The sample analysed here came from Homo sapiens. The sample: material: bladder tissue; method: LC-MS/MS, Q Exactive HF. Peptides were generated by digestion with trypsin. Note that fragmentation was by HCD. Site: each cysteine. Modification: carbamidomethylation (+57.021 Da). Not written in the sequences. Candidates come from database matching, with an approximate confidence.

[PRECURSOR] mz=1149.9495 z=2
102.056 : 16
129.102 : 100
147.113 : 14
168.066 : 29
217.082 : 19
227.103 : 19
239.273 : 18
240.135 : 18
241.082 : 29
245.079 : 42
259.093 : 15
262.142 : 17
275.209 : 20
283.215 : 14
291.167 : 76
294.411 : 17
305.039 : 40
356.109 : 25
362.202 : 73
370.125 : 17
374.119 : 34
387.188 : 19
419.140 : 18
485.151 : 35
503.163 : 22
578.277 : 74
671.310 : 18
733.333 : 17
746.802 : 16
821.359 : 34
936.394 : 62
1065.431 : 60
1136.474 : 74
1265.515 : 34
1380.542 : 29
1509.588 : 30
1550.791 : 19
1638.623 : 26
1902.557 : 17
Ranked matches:
1. LSSEDEEEDEAEDDQSEASGK 99%
Bonds covered: 12 of 20
Protein match: Neuroguidin (NGDN, Q8NEJ9)
Protein positions: 141-161
Neutral mass: 2297.884 Da
Order not fixed by the main ion series: L1-E6, D14-Q15, S16-E17, S19-G20
Peak labels: 147.113: y1+ | 291.167: y3+ | 362.202: y4+ | 578.277: y6+ | 821.359: y8+ | 936.394: y9+ | 1065.431: y10+ | 1136.474: y11+ | 1265.515: y12+ | 1380.542: y13+ | 1509.588: y14+ | 1638.623: y15+ | 129.102: y1-H2O+ | 217.082: int. SE | 241.082: int. EE-H2O | 245.079: int. ED | 259.093: int. EE | 356.109: int. EDE-H2O | 374.119: int. EDE | 419.140: int. SSED | 503.163: int. EDEE | 102.056: immonium E